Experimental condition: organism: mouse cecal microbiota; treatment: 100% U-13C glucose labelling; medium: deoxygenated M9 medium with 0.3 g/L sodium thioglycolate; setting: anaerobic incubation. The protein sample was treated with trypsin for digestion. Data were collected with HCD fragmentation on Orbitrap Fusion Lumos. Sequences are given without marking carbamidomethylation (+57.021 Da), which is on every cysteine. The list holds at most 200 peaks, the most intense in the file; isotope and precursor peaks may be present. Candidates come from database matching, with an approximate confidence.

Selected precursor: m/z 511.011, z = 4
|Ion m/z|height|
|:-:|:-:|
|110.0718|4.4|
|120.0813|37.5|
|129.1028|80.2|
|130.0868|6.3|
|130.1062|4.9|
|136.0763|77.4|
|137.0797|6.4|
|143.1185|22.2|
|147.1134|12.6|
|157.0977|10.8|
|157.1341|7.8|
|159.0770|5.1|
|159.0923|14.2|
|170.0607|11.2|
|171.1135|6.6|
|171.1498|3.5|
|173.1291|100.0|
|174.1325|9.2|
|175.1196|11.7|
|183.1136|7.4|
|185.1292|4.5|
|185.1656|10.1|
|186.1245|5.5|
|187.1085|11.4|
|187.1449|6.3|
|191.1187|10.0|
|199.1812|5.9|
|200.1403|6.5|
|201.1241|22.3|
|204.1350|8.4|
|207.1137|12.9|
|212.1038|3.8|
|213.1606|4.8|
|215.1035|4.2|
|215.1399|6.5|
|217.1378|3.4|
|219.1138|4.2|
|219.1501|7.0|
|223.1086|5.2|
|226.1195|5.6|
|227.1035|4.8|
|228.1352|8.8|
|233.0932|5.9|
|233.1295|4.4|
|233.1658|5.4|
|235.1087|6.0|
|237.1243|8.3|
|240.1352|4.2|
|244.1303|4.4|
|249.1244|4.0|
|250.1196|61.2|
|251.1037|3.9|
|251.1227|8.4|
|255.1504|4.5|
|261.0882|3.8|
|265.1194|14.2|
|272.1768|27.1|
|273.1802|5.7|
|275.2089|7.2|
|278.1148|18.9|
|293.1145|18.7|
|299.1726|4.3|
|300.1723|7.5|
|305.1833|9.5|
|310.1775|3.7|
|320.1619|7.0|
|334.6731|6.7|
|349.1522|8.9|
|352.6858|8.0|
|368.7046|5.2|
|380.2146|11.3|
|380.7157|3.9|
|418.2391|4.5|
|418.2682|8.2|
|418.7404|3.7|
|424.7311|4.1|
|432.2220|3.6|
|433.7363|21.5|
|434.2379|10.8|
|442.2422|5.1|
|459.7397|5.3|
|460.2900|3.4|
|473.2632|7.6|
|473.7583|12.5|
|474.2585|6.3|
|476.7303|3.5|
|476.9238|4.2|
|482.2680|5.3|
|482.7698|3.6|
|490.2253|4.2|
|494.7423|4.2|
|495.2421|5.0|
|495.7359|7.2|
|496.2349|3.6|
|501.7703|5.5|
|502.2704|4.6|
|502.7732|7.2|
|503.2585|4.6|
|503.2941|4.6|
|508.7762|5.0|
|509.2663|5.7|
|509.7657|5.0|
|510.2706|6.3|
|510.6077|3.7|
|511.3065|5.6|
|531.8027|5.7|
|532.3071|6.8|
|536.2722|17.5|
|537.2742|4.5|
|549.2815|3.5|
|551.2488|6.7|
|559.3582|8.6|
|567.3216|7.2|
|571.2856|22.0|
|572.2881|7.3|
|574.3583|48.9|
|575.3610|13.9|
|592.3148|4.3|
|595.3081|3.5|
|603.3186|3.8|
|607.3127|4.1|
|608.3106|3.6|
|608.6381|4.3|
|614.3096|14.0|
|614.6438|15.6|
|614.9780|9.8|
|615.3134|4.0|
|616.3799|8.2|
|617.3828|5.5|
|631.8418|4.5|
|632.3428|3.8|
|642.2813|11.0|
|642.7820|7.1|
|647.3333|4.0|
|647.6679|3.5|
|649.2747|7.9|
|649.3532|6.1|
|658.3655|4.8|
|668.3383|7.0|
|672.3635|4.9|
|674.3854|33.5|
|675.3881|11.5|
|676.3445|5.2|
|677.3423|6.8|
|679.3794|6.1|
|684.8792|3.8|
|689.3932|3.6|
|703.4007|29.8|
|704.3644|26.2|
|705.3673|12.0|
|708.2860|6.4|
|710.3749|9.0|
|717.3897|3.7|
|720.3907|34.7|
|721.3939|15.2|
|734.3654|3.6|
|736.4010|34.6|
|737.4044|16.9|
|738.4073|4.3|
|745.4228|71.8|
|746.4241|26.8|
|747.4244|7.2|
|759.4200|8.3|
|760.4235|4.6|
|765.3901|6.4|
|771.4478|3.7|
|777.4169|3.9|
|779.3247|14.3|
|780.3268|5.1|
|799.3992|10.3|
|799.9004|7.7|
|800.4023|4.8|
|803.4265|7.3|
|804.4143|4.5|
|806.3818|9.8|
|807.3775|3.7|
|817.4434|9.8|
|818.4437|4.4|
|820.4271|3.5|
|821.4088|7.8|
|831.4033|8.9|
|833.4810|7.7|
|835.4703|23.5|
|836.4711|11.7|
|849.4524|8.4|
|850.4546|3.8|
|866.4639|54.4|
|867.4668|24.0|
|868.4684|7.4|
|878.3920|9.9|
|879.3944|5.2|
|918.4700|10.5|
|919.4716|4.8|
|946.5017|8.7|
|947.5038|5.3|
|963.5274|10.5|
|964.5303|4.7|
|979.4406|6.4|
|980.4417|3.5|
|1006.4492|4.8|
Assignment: TVDKDGYEAVQVGFQEKK
P(correct): 99%
Formula: C90H141N23O31
Theoretical neutral mass: 2040.0164 Da
Intensity explained: 33%
Backbone bonds with an ion: 13 of 17
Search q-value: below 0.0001
Observed mass: 2040.015 Da
Residues the ladder does not order: D3-K4, D5-Y7, Q15-E16
Interpreted peaks:
- 173.13: a2
- 129.10: y1-H2O
- 136.08: Y immonium
- 120.08: F immonium
- 736.40: y6
- 704.36: y12-H2O 2+
- 835.47: y7
- 201.12: b2
- 737.40: y6 13C
- 614.64: y16 3+ 13C
- 614.31: y16 3+
- 147.11: y1
- 473.76: y8-NH3 2+
- 836.47: y7 13C
- 963.53: y8
- 799.40: y14 2+
- 614.98: y16 3+ 13C2
- 174.13: a2 13C
- 946.50: y8-NH3
- 799.90: y14 2+ 13C
- 473.26: y8-H2O 2+
- 183.11: b2-H2O
- 275.21: y2
- 567.32: y10 2+
- 532.31: y4
- 137.08: Y immonium 13C
- 979.44: b9
- 130.09: y1-NH3
- 474.26: y8-NH3 2+ 13C
- 679.38: y5
- 531.80: y9 2+
- 947.50: y8-NH3 13C
- 482.27: y8 2+
- 368.70: y6 2+
- 130.11: y1-H2O 13C
- 800.40: y14 2+ 13C2
- 964.53: y8 13C
- 418.24: y7 2+
- 631.84: y11 2+
- 738.41: y6 13C2
- 299.17: int AVQ
- 490.23: b9 2+
- 647.33: y17 3+
- 615.31: y16 3+ 13C3
- 632.34: y11 2+ 13C
- 418.74: y7 2+ 13C
- 482.77: y8 2+ 13C
- 647.67: y17 3+ 13C
- 980.44: b9 13C